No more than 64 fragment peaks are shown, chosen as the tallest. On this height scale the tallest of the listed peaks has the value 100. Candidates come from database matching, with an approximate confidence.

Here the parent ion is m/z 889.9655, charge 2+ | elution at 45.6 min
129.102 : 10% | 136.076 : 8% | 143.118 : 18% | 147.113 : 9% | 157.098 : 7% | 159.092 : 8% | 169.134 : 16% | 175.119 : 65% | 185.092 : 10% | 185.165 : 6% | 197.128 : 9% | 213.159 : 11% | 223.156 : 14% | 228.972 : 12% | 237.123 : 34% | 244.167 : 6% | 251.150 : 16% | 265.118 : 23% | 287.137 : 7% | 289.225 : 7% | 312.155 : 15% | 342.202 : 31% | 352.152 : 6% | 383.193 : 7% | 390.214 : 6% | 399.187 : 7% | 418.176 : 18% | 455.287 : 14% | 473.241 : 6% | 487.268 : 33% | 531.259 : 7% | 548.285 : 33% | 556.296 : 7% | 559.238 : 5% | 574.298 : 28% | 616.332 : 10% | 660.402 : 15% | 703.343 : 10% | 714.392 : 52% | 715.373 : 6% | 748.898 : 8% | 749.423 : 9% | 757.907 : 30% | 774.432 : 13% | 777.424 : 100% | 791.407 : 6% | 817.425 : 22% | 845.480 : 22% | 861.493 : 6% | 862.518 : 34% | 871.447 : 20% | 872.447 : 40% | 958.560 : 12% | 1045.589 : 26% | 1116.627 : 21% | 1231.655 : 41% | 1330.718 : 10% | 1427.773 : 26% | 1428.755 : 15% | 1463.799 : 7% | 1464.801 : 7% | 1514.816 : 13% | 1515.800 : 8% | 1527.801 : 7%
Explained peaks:
147.113 y1 +K
289.225 y2 +K[Methyl]
660.402 y5 +ELE
774.432 y6 +N
845.480 y7 +A
958.560 y8 +L
1045.589 y9 +S
1116.627 y10 +A
1231.655 y11 +D
616.332 y11^2+
1330.718 y12 +V
1427.773 y13 +P
714.392 y13^2+
1514.816 y14 +S
757.907 y14^2+
265.118 b2 +TY
352.152 b3 +S
129.102 y1-H2O
748.898 y14-H2O^2+
237.123 a2
312.155 int PVD
383.193 int PVDA
399.187 int SPVD
136.076 imm. Y
Call: TYSPVDASLANELEK[Methyl]K
Confidence: fairly confident, 85%
Lower-ranked matches: anything else, doubtful, 15%
Modified residues: methylation on K15 | Molecular formula: C78H127N19O28 | Error: +3.7 ppm | Bond coverage: 12 of 15 | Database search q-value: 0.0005 | Precursor neutral mass: 1777.916 Da | Order not fixed by the main ion series: T1-Y2, E12-E14

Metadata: Sample conditions: organism: Metallosphaera javensis; material: whole cells; treatment: none (host monoculture). Proteins were proteolysed with trypsin. Mass spectrometer: Orbitrap Exploris 480. Fragmentation method: HCD.